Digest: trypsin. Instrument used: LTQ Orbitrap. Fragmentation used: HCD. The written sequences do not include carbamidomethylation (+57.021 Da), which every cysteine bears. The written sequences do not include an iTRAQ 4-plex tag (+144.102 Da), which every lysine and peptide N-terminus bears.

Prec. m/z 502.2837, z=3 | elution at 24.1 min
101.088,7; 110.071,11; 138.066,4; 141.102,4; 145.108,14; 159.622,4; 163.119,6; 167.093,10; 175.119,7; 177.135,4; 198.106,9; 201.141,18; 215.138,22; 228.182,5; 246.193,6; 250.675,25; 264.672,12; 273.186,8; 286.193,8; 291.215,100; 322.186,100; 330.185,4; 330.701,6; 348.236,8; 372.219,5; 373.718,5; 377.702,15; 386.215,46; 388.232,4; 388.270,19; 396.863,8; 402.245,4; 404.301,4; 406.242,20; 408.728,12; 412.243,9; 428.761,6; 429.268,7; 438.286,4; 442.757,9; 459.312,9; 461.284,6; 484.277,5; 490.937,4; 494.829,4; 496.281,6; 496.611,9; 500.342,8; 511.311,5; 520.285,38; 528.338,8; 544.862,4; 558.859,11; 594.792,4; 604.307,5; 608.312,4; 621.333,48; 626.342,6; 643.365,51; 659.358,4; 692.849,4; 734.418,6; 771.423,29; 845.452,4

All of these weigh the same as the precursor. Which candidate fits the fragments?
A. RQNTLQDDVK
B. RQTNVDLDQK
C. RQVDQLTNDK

Answer C: RQVDQLTNDK. Matched b and y ions: 3 for A, 4 for B and 14 for C.

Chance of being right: 0.99
Fragment matches: 145.108: cleaved tag, 215.138: b2^2, 264.672: b3^2, 291.215: y1, 322.186: b4^2, 377.702: b5-17^2, 386.215: b5^2, 388.232: y2-18, 406.242: y2, 412.243: b2-17, 429.268: b2, 442.757: b6^2, 484.277: b7-18^2, 496.281: prec-18^3, 496.611: prec-17^3, 500.342: a3, 511.311: b3-17, 520.285: y3, 528.338: b3, 604.307: y4-17, 621.333: y4, 626.342: b4-17, 643.365: b4, 734.418: y5, 771.423: b5, 845.452: y6-17